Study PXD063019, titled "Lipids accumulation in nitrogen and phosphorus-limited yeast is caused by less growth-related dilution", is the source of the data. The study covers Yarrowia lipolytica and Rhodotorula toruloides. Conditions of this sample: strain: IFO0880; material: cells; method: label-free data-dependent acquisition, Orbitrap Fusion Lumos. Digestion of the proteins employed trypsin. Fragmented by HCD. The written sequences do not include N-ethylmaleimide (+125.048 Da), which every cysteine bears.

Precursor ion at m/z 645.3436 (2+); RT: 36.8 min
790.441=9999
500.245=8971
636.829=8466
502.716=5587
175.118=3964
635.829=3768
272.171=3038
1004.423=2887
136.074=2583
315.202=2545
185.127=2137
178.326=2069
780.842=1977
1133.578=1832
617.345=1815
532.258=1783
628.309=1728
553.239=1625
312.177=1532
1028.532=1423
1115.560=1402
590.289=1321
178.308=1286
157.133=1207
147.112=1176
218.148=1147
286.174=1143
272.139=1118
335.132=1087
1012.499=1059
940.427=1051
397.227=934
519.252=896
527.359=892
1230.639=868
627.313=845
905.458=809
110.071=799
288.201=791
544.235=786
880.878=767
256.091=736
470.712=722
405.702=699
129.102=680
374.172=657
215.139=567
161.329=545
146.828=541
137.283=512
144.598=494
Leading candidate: RDIDGALSTVSR
Posterior probability: 99%
Chemical formula: C52H92N18O20 | Backbone bonds with an ion: 7 of 11 | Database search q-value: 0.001 | Observed mass: 1288.673 Da
Fragment assignments: 157.133: AL-CO internal, 175.118: y1, 185.127: AL internal, 272.139: b2, 405.702: b8-H2O++, 500.245: b4, 628.309: b6, 636.829: parent-NH3++, 790.441: y8, 905.458: y9, 1028.532: b10, 1115.560: b11, 1133.578: y11